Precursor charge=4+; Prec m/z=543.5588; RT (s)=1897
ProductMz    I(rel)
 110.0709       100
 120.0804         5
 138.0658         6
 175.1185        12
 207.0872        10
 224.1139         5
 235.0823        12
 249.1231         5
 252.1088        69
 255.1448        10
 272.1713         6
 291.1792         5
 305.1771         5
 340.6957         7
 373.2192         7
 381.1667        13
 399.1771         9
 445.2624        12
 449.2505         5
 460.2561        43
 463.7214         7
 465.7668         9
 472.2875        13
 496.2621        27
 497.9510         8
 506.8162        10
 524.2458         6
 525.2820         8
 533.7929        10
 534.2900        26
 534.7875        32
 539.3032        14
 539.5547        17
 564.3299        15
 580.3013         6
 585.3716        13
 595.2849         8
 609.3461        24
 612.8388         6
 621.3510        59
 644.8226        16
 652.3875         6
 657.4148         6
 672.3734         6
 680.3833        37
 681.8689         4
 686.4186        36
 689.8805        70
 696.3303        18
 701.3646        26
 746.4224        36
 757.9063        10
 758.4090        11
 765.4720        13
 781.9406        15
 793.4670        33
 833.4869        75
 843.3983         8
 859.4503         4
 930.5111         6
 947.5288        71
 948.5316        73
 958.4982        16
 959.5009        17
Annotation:
y1	175.1185
y4	445.2624
y6	657.4148
y9++	506.8162
y10++	564.3299
y11++	621.3510
y12++	689.8805
y12+++	460.2561
y13++	746.4224
y13+++	497.9510
y14++	781.9406
y19+++	672.3734
b5	496.2621
b6	609.3461
b6++	305.1771
b7	680.3833
b7++	340.6957
b8	793.4670
b9++	465.7668
b11++	580.3013
b12++	644.8226
b13++	701.3646
b14++	757.9063
y11-NH3++	612.8388
a7	652.3875
a8	765.4720
precursor-NH3++++	539.3032
internal HN-CO	224.1139
internal HN	252.1088
immonium H	110.0709
precursor-NH3++++ M+1	539.5547
b14++ M+1	758.4090
Best match: RPAGNIAIHNDELILVGGRR
How sure: confident
PTMs: none; Elemental formula: C93H159N33O27; Theoretical neutral mass: 2170.2083 Da; Intensity explained: 57%; Bonds covered: 13 of 19; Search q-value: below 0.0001; Source protein: Uncharacterized protein (D2S45_08485, A0A3R8HI37); Protein's organism: Prevotella intermedia; Residues the ladder does not order: P2-N5, L15-V16, G17-R19

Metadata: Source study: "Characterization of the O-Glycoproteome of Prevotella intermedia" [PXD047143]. Origin (species): Prevotella intermedia ATCC 25611 = DSM 20706. Sample conditions: strain: ATCC 25611. The peptides result from digestion with trypsin. Spectrometer: Orbitrap Fusion Lumos.